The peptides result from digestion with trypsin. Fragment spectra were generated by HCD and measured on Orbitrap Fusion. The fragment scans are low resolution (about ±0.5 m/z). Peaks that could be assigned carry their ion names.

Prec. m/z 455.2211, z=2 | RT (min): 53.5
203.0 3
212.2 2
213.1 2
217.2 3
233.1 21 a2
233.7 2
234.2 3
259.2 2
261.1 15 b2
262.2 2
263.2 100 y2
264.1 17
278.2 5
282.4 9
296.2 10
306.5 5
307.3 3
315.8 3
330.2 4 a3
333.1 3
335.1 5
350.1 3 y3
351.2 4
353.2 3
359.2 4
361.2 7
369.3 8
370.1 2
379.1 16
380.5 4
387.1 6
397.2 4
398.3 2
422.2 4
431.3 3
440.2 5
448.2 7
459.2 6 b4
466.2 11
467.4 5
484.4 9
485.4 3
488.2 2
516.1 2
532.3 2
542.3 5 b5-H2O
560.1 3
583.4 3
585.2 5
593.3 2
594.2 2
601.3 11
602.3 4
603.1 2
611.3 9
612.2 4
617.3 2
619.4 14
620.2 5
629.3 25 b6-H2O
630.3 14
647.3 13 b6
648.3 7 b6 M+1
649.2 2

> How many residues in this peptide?
8 residues long.

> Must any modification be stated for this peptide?
No reportable modification.

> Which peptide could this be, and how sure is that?
1. YPPTTSPF 90%

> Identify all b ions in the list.
b2, b4 and b6.